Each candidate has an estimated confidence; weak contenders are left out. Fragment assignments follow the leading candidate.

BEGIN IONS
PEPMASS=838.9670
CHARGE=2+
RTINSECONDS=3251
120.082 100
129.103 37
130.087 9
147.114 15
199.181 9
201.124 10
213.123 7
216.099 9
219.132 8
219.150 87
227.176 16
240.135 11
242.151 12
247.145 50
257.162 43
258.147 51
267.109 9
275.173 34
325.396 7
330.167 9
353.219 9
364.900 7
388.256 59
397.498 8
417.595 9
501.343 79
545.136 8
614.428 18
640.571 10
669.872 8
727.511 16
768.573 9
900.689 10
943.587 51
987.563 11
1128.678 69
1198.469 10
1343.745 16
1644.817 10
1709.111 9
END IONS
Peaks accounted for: 120.082 (immonium F) | 129.103 (y1-H2O) | 130.087 (y1-NH3) | 147.114 (y1) | 199.181 (int LI-CO) | 216.099 (int SQ) | 219.150 (a2) | 227.176 (int LI) | 242.151 (int LQ) | 247.145 (b2) | 257.162 (y2-H2O) | 258.147 (y2-NH3) | 275.173 (y2) | 330.167 (int SEL) | 388.256 (y3) | 501.343 (y4) | 614.428 (y5) | 727.511 (y6) | 943.587 (y8) | 1128.678 (y10) | 1343.745 (y12)
Ranked matches:
1. VFSSQGQSELILLQK: very high
Modifications: none | Elemental formula: C75H125N19O24 | Calculated monoisotopic mass: 1675.9145 Da | Precursor mass error: +3.0 ppm | Matched intensity: 82% | Bonds covered: 10 of 14 | Protein: eIF5-mimic protein 1 (BZW2, Q9Y6E2) | Residues: 331-345 | Protein's organism: Homo sapiens | Measured neutral mass: 1675.919 Da | Residues the ladder does not order: V1-F2, S4-Q5, G6-Q7, S8-E9

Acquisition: Species of origin: Homo sapiens. The experiment used HCD for fragmentation.